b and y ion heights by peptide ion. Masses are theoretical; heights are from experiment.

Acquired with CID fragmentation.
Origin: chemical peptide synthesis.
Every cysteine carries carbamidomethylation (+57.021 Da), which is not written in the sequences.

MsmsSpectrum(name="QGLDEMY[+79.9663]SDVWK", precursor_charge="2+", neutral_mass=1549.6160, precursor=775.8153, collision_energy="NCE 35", mzs=[299.171, 333.192, 414.198, 432.261, 504.698, 543.241, 547.287, 569.220, 626.733, 634.320, 674.281, 683.275, 711.786, 877.349, 917.311, 1008.390, 1119.370, 1137.432, 1218.438, 1252.459, 1365.543, 1404.518], intensities=[8, 44, 5, 15, 6, 4, 14, 6, 17, 55, 6, 13, 15, 100, 1, 74, 35, 11, 6, 15, 3, 4], ion=["b3", "y2", "b4", "y3", "y7++", "b5", "y4", "y8++", "y9++", "y5", "b6", "y10++", "y11++", "y6", "b7", "y7", "b9", "y8", "b10", "y9", "y10", "b11"])

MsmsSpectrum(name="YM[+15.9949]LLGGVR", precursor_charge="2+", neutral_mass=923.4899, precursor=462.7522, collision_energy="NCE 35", mzs=[175.119, 311.106, 331.209, 381.221, 388.230, 424.190, 501.314, 537.274, 594.296, 614.398, 750.385, 761.434], intensities=[2, 34, 4, 4, 33, 23, 31, 10, 2, 100, 2, 4], ion=["y1", "b2", "y3", "y7++", "y4", "b3", "y5", "b4", "b5", "y6", "b7", "y7"])

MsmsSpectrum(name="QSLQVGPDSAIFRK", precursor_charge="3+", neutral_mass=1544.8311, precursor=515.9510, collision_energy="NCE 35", mzs=[361.221, 467.261, 495.772, 545.306, 609.336, 665.878, 709.394], intensities=[5, 5, 100, 41, 11, 11, 5], ion=["y6++", "y8++", "y9++", "y10++", "y11++", "y12++", "y13++"])

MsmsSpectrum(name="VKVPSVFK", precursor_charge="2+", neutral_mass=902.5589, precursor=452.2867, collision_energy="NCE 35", mzs=[147.113, 228.171, 256.166, 294.181, 327.239, 402.753, 424.292, 480.282, 511.324, 577.334, 610.392, 676.403, 757.461, 804.498], intensities=[2, 33, 11, 2, 27, 24, 11, 1, 2, 73, 1, 100, 3, 2], ion=["y1", "b2", "b5++", "y2", "b3", "y7++", "b4", "y4", "b5", "y5", "b6", "y6", "b7", "y7"])

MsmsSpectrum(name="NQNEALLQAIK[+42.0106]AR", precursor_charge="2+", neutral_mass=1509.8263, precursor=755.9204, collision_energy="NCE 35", mzs=[243.109, 246.156, 357.152, 416.262, 477.808, 486.194, 513.327, 529.346, 557.231, 600.383, 633.346, 634.870, 670.315, 698.899, 728.441, 783.400, 841.525, 911.458, 954.609, 982.495, 1025.647, 1095.579, 1154.689, 1265.685, 1268.732, 1336.722], intensities=[4, 18, 6, 100, 2, 18, 3, 48, 9, 56, 3, 6, 24, 11, 90, 24, 81, 26, 44, 31, 49, 70, 18, 40, 23, 20], ion=["b2", "y2", "b3", "y3", "y8++", "b4", "y9++", "y4", "b5", "y5", "b11++", "y11++", "b6", "y12++", "y6", "b7", "y7", "b8", "y8", "b9", "y9", "b10", "y10", "b11", "y11", "b12"])

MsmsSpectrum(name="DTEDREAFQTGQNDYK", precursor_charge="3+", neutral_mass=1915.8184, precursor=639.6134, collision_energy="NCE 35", mzs=[217.082, 310.176, 409.170, 413.190, 425.203, 477.220, 482.704, 539.246, 546.733, 550.754, 586.273, 597.257, 617.253, 625.768, 667.305, 689.797, 724.326, 728.844, 746.295, 786.358, 804.332, 817.332, 825.374, 850.879, 885.864, 953.432, 964.401, 1092.459], intensities=[4, 36, 4, 24, 8, 32, 36, 20, 92, 16, 8, 88, 32, 20, 24, 12, 88, 4, 12, 28, 24, 40, 100, 48, 20, 20, 40, 16], ion=["b2", "y2", "b7++", "y7++", "y3", "y8++", "b8++", "y4", "b9++", "y9++", "y10++", "b10++", "b5", "b11++", "y5", "b12++", "y6", "y12++", "b6", "y13++", "b14++", "b7", "y7", "y14++", "b15++", "y8", "b8", "b9"])

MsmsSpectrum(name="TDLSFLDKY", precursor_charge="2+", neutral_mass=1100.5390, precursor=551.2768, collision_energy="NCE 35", mzs=[182.081, 217.082, 310.176, 330.166, 417.198, 425.203, 443.239, 460.740, 500.753, 538.287, 564.266, 677.350, 685.356, 772.388, 792.377, 885.472, 920.472, 1000.499], intensities=[30, 34, 22, 23, 18, 34, 13, 8, 2, 38, 11, 21, 57, 100, 30, 87, 73, 4], ion=["y1", "b2", "y2", "b3", "b4", "y3", "y7++", "b8++", "y8++", "y4", "b5", "b6", "y5", "y6", "b7", "y7", "b8", "y8"])

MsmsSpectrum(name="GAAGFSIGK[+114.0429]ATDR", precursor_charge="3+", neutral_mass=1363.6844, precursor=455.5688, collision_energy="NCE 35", mzs=[200.103, 257.124, 352.688, 381.199, 391.194, 404.193, 437.741, 462.231, 481.257, 487.756, 554.791, 583.302, 604.309, 618.820, 761.390], intensities=[3, 2, 3, 8, 4, 2, 5, 5, 9, 2, 10, 25, 1, 100, 1], ion=["b3", "b4", "y5++", "y6++", "y3", "b5", "y7++", "y4", "y8++", "b10++", "y9++", "y10++", "b7", "y11++", "y6"])

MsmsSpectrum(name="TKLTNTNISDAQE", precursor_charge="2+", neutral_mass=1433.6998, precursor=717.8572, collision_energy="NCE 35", mzs=[230.150, 276.119, 330.190, 343.234, 347.156, 387.211, 443.753, 444.282, 462.183, 487.269, 544.783, 549.215, 558.325, 580.301, 644.331, 659.372, 662.299, 667.333, 773.415, 776.342, 877.390, 886.499, 973.531, 991.433, 1088.558, 1092.480, 1159.595, 1205.564, 1287.654], intensities=[2, 9, 3, 3, 5, 1, 3, 9, 4, 3, 6, 28, 8, 12, 100, 15, 13, 4, 16, 12, 5, 61, 18, 9, 17, 4, 28, 6, 6], ion=["b2", "y2", "b6++", "b3", "y3", "b7++", "b8++", "b4", "y4", "b9++", "b10++", "y5", "b5", "b11++", "b12++", "b6", "y6", "y12++", "b7", "y7", "y8", "b8", "b9", "y9", "b10", "y10", "b11", "y11", "b12"])

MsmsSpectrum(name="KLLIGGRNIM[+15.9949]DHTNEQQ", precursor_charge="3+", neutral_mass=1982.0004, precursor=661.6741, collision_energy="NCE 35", mzs=[242.186, 275.135, 355.270, 468.354, 556.834, 614.348, 619.268, 682.877, 701.312, 729.823, 733.401, 756.327, 758.334, 790.422, 814.876, 854.944, 871.354, 918.973, 927.960, 1227.688], intensities=[1, 2, 2, 3, 1, 8, 8, 5, 1, 2, 5, 2, 14, 11, 12, 36, 34, 100, 45, 1], ion=["b2", "y2", "b3", "b4", "b10++", "b11++", "y5", "b12++", "y11++", "y12++", "b13++", "y6", "y13++", "b14++", "y14++", "b15++", "y7", "b16++", "y16++", "b11"])

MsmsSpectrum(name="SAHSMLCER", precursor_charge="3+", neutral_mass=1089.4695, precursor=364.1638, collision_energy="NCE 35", mzs=[175.119, 232.600, 257.608, 289.142, 296.135, 304.162, 314.150, 354.662, 383.167, 394.165, 398.178, 458.686, 464.192, 466.707, 502.226, 514.208, 577.276, 627.292], intensities=[3, 19, 4, 14, 3, 28, 21, 3, 1, 7, 1, 2, 100, 9, 4, 18, 13, 8], ion=["y1", "y3++", "b5++", "y4++", "b3", "y2", "b6++", "y5++", "b4", "b7++", "y6++", "b8++", "y3", "y7++", "y8++", "b5", "y4", "b6"])

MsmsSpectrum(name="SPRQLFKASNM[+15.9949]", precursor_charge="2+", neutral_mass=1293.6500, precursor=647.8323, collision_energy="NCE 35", mzs=[280.096, 341.193, 367.128, 438.165, 464.772, 469.252, 508.288, 555.790, 565.309, 566.260, 582.336, 604.316, 713.329, 729.404, 857.499, 928.536, 1015.568, 1129.611], intensities=[19, 12, 25, 25, 31, 12, 19, 25, 50, 62, 44, 12, 25, 81, 100, 62, 19, 6], ion=["y2", "b3", "y3", "y4", "b8++", "b4", "b9++", "y9++", "b10++", "y5", "b5", "y10++", "y6", "b6", "b7", "b8", "b9", "b10"])

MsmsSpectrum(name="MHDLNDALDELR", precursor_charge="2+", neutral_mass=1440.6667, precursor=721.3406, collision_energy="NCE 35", mzs=[269.107, 288.203, 384.134, 399.166, 416.214, 417.246, 455.708, 473.235, 497.218, 513.221, 532.273, 577.743, 587.291, 611.261, 634.285, 645.357, 655.820, 716.394, 726.288, 797.325, 831.421, 910.409, 945.464, 1025.436, 1058.548, 1154.478, 1173.575, 1267.562, 1310.634], intensities=[65, 19, 29, 5, 8, 26, 5, 2, 19, 5, 24, 14, 1, 18, 10, 26, 75, 24, 2, 20, 34, 18, 61, 16, 41, 10, 100, 14, 2], ion=["b2", "y2", "b3", "b7++", "y7++", "y3", "b8++", "y8++", "b4", "b9++", "y4", "b10++", "y10++", "b5", "b11++", "y5", "y11++", "y6", "b6", "b7", "y7", "b8", "y8", "b9", "y9", "b10", "y10", "b11", "y11"])

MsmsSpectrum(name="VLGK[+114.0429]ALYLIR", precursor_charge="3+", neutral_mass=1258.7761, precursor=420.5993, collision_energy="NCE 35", mzs=[175.119, 201.147, 213.160, 256.663, 270.181, 282.679, 288.203, 292.182, 339.221, 348.724, 374.739, 401.287, 430.255, 486.797, 495.808, 512.319, 524.319, 543.340, 564.350, 580.861, 583.356, 677.434, 696.440, 748.472, 859.504], intensities=[2, 3, 18, 2, 1, 21, 19, 3, 10, 29, 2, 38, 8, 5, 2, 4, 100, 1, 50, 21, 7, 4, 10, 2, 2], ion=["y1", "y3++", "b2", "b4++", "b3", "y4++", "y2", "b5++", "y5++", "b6++", "y6++", "y3", "b7++", "b8++", "y7++", "b4", "y8++", "b9++", "y4", "y9++", "b5", "y5", "b6", "y6", "b7"])